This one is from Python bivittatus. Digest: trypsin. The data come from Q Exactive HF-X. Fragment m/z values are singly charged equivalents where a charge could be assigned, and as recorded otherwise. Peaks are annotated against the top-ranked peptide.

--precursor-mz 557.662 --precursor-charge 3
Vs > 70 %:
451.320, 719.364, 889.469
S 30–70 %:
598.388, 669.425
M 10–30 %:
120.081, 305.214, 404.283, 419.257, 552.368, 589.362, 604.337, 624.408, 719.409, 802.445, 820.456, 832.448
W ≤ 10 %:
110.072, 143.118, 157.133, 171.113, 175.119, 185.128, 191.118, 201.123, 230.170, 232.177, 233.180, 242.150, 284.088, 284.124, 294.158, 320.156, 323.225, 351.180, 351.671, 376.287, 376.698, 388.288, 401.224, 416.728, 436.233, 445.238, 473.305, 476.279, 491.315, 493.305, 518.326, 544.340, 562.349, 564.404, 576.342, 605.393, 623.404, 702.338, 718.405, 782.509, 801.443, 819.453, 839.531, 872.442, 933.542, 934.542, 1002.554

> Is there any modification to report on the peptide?
Yes. Present: a TMTpro tag on the N-terminus and a TMTpro tag on K10.

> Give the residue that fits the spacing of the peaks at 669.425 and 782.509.
Gap: 113.084 | Match: leucine or isoleucine (L/I) | Residue mass: 113.084

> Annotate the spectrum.
451.320 y1 +K(+304.21) | 598.388 y2 +F | 669.425 y3 +A | 782.509 y4 +I | 839.531 y5 +G | 419.257 b1 +(+304.21)-N | 476.279 b2 +G | 604.337 b3 +Q | 719.364 b4 +D | 832.448 b5 +L | 889.469 b6 +G | 1002.554 b7 +I | 702.338 b4-NH3 | 872.442 b6-NH3 | 576.342 a3 | 143.118 int. LG-CO | 157.133 int. IA-CO | 171.113 int. LG | 185.128 int. IA | 242.150 int. GIA | 120.081 immonium F | 305.214 cleaved tag

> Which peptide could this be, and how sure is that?
(+304.21)-NGQDLGIAFK(+304.21)
Conf.: 99%

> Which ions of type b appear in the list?
b1, b2, b3, b4, b5, b6 and b7.

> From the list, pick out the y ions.
y1, y2, y3, y4 and y5.

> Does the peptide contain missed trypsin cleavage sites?
No site was missed.

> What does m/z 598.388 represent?
Peak at m/z 598.388, assigned y2: the last 2 residues (FK), charge 1+.